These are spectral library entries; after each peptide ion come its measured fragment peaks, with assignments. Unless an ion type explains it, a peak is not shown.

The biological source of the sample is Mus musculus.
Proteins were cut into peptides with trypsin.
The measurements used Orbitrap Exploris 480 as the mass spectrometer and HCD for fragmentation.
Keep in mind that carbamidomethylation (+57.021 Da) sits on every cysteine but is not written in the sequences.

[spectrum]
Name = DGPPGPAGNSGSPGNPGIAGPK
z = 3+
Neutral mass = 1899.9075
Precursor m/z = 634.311
m/z intensidad asignación
127.087 8 int(GP-CO)
129.103 18 y1-H2O
147.113 7 y1
155.082 24 int(GP)
173.056 5 b2
244.167 10 y2
252.099 7 b3-H2O
252.134 6 int(GPP)
269.125 33 int(PGN)
270.108 18 b3
301.188 14 y3
320.195 19 y7++
367.159 6 b4
372.224 16 y4
424.182 10 b5
454.254 83 y10++
542.331 11 y6
592.272 8 b7
639.383 100 y7
739.366 5 y17++
753.425 21 y8
763.339 6 b9
767.885 7 y18++
807.406 14 y19-H2O++
807.905 19 y19-NH3++
810.454 38 y9
816.414 18 y19++
816.918 20 y19++ iso1
889.385 6 b11-H2O
907.504 98 y10
976.409 17 b12-H2O
994.411 13 b12
1051.551 8 y12
Confidence: 99%